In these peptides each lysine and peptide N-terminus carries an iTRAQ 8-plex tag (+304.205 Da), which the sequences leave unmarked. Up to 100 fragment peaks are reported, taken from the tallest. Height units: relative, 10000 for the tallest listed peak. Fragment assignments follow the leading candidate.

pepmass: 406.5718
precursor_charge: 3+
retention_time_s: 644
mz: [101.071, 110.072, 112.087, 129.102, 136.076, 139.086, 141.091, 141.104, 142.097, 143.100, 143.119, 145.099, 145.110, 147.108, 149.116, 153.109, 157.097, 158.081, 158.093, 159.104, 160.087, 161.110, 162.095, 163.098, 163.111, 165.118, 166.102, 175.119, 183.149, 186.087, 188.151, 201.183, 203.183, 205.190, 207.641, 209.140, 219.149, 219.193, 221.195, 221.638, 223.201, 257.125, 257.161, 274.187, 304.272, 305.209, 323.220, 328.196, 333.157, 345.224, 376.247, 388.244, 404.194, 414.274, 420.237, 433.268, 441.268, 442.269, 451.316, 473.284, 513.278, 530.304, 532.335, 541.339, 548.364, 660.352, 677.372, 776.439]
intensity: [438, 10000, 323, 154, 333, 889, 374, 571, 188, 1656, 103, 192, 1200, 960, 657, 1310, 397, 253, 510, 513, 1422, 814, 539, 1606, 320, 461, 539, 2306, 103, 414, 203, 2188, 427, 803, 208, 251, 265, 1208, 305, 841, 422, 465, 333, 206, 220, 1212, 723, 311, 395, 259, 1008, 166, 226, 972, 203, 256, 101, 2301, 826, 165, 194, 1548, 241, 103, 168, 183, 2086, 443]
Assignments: y1 +R = 175.12, y2 +V = 274.19, y3 +A = 345.22, y4 +Q = 473.28, y5 +G = 530.30, y6 +F = 677.37, y7 +V = 776.44, b1 +H = 442.27, b1^2+ = 221.64, b2 +V = 541.34, y1-NH3 = 158.09, y2-NH3 = 257.16, y3-NH3 = 328.20, y5-NH3 = 513.28, a1 = 414.27, int. GQ = 186.09, int. GQA = 257.13, int. FGQ = 333.16, int. FGQA = 404.19, imm. Q = 101.07, imm. H = 110.07, imm. R-NH3 = 112.09
Proposed sequence: HVFGQAVR (prob. 0.99)
Mods: only the fixed ones
Formula: C48[13C]7H88N17[15N]O13
Theoretical neutral mass: 1216.6983 Da
Error: -3.9 ppm
Matched intensity: 48%
Bonds covered: 7 of 7
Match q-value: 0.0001
Protein's organism: Acanthochromis polyacanthus
Precursor neutral mass: 1216.694 Da
Residues the ladder does not order: none

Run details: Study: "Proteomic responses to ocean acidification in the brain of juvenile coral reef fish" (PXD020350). Organism: Acanthochromis polyacanthus. Sample conditions: material: whole brain; time: juvenile, 5 weeks old; extract: protein, tryptic peptides, SCX fractionated; mixed channels: control and elevated CO2 (short-term, long-term, inter-generational) for sensitive and tolerant parental phenotypes. Digest: trypsin. The instrument in this experiment was Q Exactive HF.